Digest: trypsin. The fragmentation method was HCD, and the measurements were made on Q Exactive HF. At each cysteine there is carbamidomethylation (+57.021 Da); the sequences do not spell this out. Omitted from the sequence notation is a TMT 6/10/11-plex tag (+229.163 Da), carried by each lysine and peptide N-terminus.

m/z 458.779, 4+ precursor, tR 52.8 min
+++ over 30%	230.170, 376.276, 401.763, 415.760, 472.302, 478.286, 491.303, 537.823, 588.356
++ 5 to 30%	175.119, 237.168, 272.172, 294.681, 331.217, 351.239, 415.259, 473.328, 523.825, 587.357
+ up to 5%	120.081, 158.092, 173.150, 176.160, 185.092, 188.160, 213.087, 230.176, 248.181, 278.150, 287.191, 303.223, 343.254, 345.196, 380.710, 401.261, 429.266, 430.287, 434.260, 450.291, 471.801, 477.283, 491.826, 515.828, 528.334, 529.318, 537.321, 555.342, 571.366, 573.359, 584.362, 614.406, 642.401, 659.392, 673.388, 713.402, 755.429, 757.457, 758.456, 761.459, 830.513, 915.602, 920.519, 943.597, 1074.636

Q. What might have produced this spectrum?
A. KNEIMVAPDK [0.99]

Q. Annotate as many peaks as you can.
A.
- 185.092: internal-PD-CO
- 213.087: internal-PD
- 230.170: cleaved tag
- 294.681: y3++
- 351.239: b2++
- 376.276: y1
- 415.760: b3++
- 472.302: b4++
- 491.303: y2
- 537.823: b5++
- 587.357: b6++
- 588.356: y3
- 659.392: y4
- 758.456: y5
- 830.513: b3
- 915.602: a4
- 943.597: b4
- 1074.636: b5

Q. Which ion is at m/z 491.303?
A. m/z 491.303 is y2: the last 2 residues (DK), charge 1+.

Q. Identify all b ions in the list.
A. b2, b3, b4, b5 and b6.

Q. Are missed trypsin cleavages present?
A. Yes, 1; the enzyme did not cut after K1.

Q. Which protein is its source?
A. Dynein light chain roadblock-type 1 (DYNLRB1, Q9NP97), residues 75 to 84.